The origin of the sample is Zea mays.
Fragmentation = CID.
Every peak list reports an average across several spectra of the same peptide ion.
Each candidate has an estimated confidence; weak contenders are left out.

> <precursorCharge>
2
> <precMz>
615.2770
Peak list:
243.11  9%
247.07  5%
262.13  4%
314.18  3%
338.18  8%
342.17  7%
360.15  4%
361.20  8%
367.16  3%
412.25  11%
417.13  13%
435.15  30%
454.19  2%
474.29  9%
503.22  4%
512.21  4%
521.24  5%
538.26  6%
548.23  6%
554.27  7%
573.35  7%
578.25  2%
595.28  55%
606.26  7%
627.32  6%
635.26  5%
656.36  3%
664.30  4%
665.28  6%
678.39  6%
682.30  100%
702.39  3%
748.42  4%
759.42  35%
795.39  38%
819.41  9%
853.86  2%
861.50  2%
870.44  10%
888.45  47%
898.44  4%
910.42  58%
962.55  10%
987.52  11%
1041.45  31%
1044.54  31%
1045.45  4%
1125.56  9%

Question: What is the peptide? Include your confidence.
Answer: STMDISGAEYR [very high]

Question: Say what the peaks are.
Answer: y6 = 682.30, y8 = 910.42, y5 = 595.28, y7 = 795.39, y9 = 1041.45, b4 = 435.15, b4-H2O = 417.13, y2 = 338.18, precursor-H2O^2 = 606.26, b5 = 548.23, y6-NH3 = 665.28, y4 = 538.26, internal MD = 247.07, y9^2 = 521.24, b6 = 635.26, y6-H2O = 664.30, internal MDI = 360.15, y5-NH3 = 578.25

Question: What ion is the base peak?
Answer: The peak at m/z 682.30 is the ion y6, which here means the last 6 residues (SGAEYR), charge 1+.

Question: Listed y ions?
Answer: y2, y4, y5, y6, y7, y8 and y9.

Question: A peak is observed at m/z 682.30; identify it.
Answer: The ion observed at m/z 682.30 is y6. It represents the last 6 residues (SGAEYR), charge 1+.